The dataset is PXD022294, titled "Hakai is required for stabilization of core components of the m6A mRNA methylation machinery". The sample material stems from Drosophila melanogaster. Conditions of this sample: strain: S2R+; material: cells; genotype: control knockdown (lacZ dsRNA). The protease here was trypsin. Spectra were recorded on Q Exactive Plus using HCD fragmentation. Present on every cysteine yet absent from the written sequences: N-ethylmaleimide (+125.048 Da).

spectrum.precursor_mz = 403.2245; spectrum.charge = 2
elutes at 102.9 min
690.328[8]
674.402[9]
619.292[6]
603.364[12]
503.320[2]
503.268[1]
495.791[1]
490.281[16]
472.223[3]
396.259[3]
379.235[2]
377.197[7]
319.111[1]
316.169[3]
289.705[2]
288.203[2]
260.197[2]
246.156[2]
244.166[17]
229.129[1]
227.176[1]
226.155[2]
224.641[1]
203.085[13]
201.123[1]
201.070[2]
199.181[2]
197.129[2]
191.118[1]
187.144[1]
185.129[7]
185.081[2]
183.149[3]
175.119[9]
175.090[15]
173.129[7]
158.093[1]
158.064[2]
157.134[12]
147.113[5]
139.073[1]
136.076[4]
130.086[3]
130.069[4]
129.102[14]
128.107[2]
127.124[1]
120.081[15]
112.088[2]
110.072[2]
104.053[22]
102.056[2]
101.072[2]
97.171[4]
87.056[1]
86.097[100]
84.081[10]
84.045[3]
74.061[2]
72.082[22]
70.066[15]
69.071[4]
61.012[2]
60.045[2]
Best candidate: MAILMAR, 0.99
Mods: none | Formula: C34H64N10O8S2 | Calculated monoisotopic mass: 804.4350 Da | Precursor error: -0.7 ppm | Share of listed intensity explained: 55% | Cleavages seen: 6 of 6 | Source protein: Vinculin (Vinc, O46037) | Protein's organism: Drosophila melanogaster | Measured neutral mass: 804.434 Da
Fragment annotation:
690.328[8] [unassigned]
674.402[9] [y(6)]
619.292[6] [unassigned]
603.364[12] [y(5)]
503.320[2] [unassigned]
503.268[1] [unassigned]
495.791[1] [unassigned]
490.281[16] [y(4)]
472.223[3] [unassigned]
396.259[3] [unassigned]
379.235[2] [unassigned]
377.197[7] [y(3)]
319.111[1] [unassigned]
316.169[3] [b(3)]
289.705[2] [unassigned]
288.203[2] [unassigned]
260.197[2] [unassigned]
246.156[2] [y(2)]
244.166[17] [unassigned]
229.129[1] [y(2)-NH3]
227.176[1] [int(IL)]
226.155[2] [unassigned]
224.641[1] [unassigned]
203.085[13] [b(2)]
201.123[1] [unassigned]
201.070[2] [unassigned]
199.181[2] [int(IL-CO)]
197.129[2] [unassigned]
191.118[1] [unassigned]
187.144[1] [unassigned]
185.129[7] [int(AI)]
185.081[2] [unassigned]
183.149[3] [unassigned]
175.119[9] [y(1)]
175.090[15] [a(2)]
173.129[7] [unassigned]
158.093[1] [y(1)-NH3]
158.064[2] [unassigned]
157.134[12] [int(AI-CO)]
147.113[5] [unassigned]
139.073[1] [unassigned]
136.076[4] [unassigned]
130.086[3] [unassigned]
130.069[4] [unassigned]
129.102[14] [unassigned]
128.107[2] [unassigned]
127.124[1] [unassigned]
120.081[15] [unassigned]
112.088[2] [R-NH3 immonium]
110.072[2] [unassigned]
104.053[22] [M immonium]
102.056[2] [unassigned]
101.072[2] [unassigned]
97.171[4] [unassigned]
87.056[1] [unassigned]
86.097[100] [L/I immonium]
84.081[10] [unassigned]
84.045[3] [unassigned]
74.061[2] [unassigned]
72.082[22] [unassigned]
70.066[15] [unassigned]
69.071[4] [unassigned]
61.012[2] [unassigned]
60.045[2] [unassigned]